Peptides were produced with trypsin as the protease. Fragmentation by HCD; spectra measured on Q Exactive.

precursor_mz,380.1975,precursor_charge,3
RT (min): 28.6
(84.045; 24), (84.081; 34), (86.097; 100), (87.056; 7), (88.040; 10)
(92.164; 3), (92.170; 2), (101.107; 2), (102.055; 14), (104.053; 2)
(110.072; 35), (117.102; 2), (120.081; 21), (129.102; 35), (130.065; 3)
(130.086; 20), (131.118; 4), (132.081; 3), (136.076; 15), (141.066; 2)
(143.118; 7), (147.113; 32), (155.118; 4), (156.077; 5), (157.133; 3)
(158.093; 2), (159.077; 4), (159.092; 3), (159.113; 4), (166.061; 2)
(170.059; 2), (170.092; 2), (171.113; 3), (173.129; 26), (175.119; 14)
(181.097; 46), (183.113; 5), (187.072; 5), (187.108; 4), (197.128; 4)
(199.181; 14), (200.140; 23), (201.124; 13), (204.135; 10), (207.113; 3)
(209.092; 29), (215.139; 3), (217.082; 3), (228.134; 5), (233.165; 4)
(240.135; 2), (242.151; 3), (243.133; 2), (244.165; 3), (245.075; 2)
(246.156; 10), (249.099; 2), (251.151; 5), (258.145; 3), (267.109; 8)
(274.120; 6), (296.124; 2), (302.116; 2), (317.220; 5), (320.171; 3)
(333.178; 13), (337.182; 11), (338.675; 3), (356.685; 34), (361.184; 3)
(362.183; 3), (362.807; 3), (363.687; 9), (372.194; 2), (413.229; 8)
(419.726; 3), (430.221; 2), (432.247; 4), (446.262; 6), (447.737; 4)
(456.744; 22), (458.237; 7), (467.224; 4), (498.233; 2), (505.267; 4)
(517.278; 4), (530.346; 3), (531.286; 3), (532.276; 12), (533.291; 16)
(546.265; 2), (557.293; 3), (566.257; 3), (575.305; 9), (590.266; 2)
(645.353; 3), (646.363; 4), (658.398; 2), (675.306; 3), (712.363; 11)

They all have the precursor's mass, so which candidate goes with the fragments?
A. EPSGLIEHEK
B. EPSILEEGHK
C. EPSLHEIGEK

Answer: C
b and y ions matched in the spectrum: 5 for A, 6 for B and 9 for C.

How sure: 99%
Peak assignments: 86.10 = L/I immonium, 110.07 = H immonium, 129.10 = y1-H2O, 84.08 = K-NH3 immonium, 356.69 = y6++, 147.11 = y1, 209.09 = b2-H2O, 84.05 = E-H2O immonium, 456.74 = y8++, 130.09 = y1-NH3, 102.06 = a1, 333.18 = y3, 712.36 = y6, 337.18 = y9+++, 575.31 = y5, 413.23 = y7++, 446.26 = y4, 467.22 = int SLHE, 447.74 = y8-H2O++, 505.27 = y9++, 258.15 = y2-H2O, 557.29 = y5-H2O, 675.31 = b6-H2O, 101.11 = K immonium, 546.27 = b5-H2O, 296.12 = b3-H2O